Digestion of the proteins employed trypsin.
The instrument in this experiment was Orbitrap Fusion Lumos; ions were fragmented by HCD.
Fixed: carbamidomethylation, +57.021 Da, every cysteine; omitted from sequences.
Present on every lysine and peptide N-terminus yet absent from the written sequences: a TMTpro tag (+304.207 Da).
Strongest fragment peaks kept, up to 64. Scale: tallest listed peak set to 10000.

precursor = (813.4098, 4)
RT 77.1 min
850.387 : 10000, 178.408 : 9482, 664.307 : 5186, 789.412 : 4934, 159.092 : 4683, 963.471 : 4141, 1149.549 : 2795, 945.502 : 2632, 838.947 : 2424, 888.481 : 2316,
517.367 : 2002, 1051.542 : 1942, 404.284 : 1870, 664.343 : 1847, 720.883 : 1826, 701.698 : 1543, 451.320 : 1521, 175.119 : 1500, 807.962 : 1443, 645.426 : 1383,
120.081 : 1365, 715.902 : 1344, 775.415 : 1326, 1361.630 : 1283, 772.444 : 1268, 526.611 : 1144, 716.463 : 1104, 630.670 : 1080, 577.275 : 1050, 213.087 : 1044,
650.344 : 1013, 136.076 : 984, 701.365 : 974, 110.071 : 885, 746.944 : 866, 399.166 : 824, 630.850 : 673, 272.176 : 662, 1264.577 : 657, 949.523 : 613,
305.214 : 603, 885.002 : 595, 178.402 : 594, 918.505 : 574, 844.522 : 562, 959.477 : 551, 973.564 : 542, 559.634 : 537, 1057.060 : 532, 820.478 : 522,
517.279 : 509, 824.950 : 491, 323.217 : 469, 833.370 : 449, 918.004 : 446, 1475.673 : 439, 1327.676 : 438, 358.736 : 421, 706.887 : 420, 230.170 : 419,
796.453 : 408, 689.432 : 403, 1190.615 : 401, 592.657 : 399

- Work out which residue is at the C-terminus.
  That is arginine (R).

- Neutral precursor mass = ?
  Subtract 1.00728 from the m/z and multiply the result by 4: 3249.610 Da.

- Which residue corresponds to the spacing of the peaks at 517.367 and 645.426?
  Difference 128.059, in line with glutamine (Q) (residue mass 128.059).

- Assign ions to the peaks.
  110.071 immonium H
159.092 immonium W
175.119 y1+
213.087 int PD
305.214 intact tag
399.166 int PDW
404.284 b1+
517.367 b2+
526.611 b11+++
559.634 b12+++
577.275 y4+
592.657 b13+++
630.670 b14+++
645.426 b3+
664.307 y5+
664.343 b9++
701.365 b16+++
701.698 b16+++ isotope
716.463 b4+
720.883 b10++
789.412 b11++
838.947 b12++
844.522 b5+
850.387 y6+
888.481 b13++
945.502 b14++
963.471 y7+
973.564 b6+
1051.542 b16++
1149.549 y8+
1190.615 b8+
1264.577 y9+
1327.676 b9+
1361.630 y10+
1475.673 y11+

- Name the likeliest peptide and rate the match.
  #1 VLQAQECGHLHVVNPDWLWSCLER | 99%

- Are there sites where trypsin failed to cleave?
  None were missed.

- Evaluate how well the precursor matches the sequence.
  Theoretical m/z = 813.4107, thus error = -1.1 ppm.

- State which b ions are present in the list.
  b1, b2, b3, b4, b5, b6, b8, b9, b10, b11, b12, b13, b14 and b16.

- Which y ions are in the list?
  y1, y4, y5, y6, y7, y8, y9, y10 and y11.